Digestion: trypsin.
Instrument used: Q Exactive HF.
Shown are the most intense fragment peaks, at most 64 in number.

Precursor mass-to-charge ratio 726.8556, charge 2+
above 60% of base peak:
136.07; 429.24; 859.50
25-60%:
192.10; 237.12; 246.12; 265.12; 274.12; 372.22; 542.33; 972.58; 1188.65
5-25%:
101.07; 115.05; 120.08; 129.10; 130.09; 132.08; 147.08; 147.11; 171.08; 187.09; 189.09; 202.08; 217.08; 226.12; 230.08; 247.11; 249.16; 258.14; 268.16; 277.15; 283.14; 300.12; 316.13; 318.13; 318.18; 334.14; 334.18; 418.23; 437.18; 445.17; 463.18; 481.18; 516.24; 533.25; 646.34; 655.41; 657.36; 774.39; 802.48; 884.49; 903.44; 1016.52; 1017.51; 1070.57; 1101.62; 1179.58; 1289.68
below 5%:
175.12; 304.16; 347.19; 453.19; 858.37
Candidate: SWYLEQLDAAEK
Confidence: very high, 99%
Precursor error: +2.3 ppm
Neutral mass: 1451.697 Da
Order taken from the database: S1-W2, A10-E11
Labelled peaks:
- 101.07: imm(Q)
- 129.10: y1-H2O
- 130.09: y1-NH3
- 136.07: imm(Y)
- 147.11: y1
- 246.12: a2
- 258.14: y2-H2O
- 274.12: b2
- 347.19: y3
- 418.23: y4
- 437.18: b3
- 533.25: y5
- 646.34: y6
- 774.39: y7
- 903.44: y8
- 1016.52: y9
- 1179.58: y10
Looks chimeric with: YTSEIGFIIGPQK/2 at m/z 726.89, with b2 265.12, y3 372.22, y4 429.24, y5 542.33, y6 655.41, y7 802.48, y8 859.50, y9 972.58, y10 1101.62, y11 1188.65